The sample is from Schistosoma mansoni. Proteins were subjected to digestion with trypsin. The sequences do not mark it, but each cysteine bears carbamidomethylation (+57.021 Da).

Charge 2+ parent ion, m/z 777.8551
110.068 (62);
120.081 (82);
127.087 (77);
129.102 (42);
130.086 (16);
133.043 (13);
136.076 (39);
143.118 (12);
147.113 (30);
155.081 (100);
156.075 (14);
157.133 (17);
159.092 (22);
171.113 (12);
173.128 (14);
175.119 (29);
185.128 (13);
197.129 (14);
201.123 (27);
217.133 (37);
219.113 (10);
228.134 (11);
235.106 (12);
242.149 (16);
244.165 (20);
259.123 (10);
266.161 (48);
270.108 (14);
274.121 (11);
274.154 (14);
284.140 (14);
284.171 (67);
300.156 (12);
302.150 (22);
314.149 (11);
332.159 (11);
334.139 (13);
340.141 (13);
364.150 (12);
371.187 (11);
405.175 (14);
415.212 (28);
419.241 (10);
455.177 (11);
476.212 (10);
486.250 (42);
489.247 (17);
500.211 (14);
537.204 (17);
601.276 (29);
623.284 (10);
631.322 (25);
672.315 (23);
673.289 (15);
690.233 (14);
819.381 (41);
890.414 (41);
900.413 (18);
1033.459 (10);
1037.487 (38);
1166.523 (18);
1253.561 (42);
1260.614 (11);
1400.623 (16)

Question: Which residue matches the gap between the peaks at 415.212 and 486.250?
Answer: A residue mass of 71.037, that of alanine (A), matches the observed gap of 71.038.

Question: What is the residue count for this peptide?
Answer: 14 residues long.

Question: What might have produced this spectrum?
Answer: GPFSEFAFADAMHK
P(correct): 0.99

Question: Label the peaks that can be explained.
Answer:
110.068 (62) unassigned;
120.081 (82) F immonium;
127.087 (77) a2;
129.102 (42) y1-H2O;
130.086 (16) y1-NH3;
133.043 (13) unassigned;
136.076 (39) unassigned;
143.118 (12) unassigned;
147.113 (30) y1;
155.081 (100) b2;
156.075 (14) unassigned;
157.133 (17) unassigned;
159.092 (22) unassigned;
171.113 (12) unassigned;
173.128 (14) unassigned;
175.119 (29) unassigned;
185.128 (13) unassigned;
197.129 (14) unassigned;
201.123 (27) unassigned;
217.133 (37) unassigned;
219.113 (10) int. FA;
228.134 (11) unassigned;
235.106 (12) int. FS;
242.149 (16) unassigned;
244.165 (20) unassigned;
259.123 (10) unassigned;
266.161 (48) y2-H2O;
270.108 (14) unassigned;
274.121 (11) unassigned;
274.154 (14) a3;
284.140 (14) b3-H2O;
284.171 (67) y2;
300.156 (12) unassigned;
302.150 (22) b3;
314.149 (11) int. PFS-H2O;
332.159 (11) int. PFS;
334.139 (13) int. FAD;
340.141 (13) int. AMH;
364.150 (12) int. FSE;
371.187 (11) unassigned;
405.175 (14) int. AFAD;
415.212 (28) y3;
419.241 (10) unassigned;
455.177 (11) unassigned;
476.212 (10) unassigned;
486.250 (42) y4;
489.247 (17) unassigned;
500.211 (14) b5-H2O;
537.204 (17) unassigned;
601.276 (29) y5;
623.284 (10) unassigned;
631.322 (25) unassigned;
672.315 (23) y6;
673.289 (15) unassigned;
690.233 (14) unassigned;
819.381 (41) y7;
890.414 (41) y8;
900.413 (18) unassigned;
1033.459 (10) unassigned;
1037.487 (38) y9;
1166.523 (18) y10;
1253.561 (42) y11;
1260.614 (11) unassigned;
1400.623 (16) y12

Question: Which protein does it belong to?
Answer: Putative nadh-ubiquinone oxidoreductase 42 kD subunit (G4VN60), residues 181 to 194.

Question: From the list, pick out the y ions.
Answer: y1, y2, y3, y4, y5, y6, y7, y8, y9, y10, y11 and y12.

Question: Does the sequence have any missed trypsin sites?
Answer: The peptide contains none.